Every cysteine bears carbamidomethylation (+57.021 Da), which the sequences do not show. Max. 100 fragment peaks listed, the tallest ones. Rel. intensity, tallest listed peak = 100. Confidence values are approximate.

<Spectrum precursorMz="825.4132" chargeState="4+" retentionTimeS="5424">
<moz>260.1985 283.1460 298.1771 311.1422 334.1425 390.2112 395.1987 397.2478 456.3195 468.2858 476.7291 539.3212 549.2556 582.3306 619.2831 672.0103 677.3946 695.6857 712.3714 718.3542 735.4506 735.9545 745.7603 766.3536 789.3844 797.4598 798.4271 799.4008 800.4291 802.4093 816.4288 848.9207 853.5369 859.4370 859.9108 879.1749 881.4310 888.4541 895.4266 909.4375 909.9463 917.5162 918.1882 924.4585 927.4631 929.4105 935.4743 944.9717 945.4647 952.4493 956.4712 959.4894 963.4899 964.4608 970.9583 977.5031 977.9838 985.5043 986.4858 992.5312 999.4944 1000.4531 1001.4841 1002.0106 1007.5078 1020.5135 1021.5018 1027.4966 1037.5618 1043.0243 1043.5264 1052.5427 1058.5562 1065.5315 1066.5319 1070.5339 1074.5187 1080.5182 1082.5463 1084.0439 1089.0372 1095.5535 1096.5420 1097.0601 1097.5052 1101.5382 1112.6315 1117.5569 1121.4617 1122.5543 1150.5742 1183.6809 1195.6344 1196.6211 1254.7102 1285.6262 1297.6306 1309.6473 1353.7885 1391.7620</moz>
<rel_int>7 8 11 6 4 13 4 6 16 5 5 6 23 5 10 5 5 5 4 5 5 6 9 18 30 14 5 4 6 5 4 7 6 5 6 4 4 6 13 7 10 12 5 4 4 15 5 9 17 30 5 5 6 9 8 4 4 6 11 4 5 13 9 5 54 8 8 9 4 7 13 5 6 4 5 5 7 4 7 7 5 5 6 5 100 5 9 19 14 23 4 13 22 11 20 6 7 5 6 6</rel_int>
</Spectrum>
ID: none found

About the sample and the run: In terms of species, the sample is from Homo sapiens. Sample conditions: strain: HEK293T; material: cells; genotype: overexpression of Flag-tagged human RIPK1; treatment: anti-Flag pull-down of Flag-RIPK1; extract: anti-Flag immunoprecipitate, in-gel tryptic digest. Proteins were subjected to digestion with trypsin. The instrument was Orbitrap Fusion, and the fragmentation method was HCD.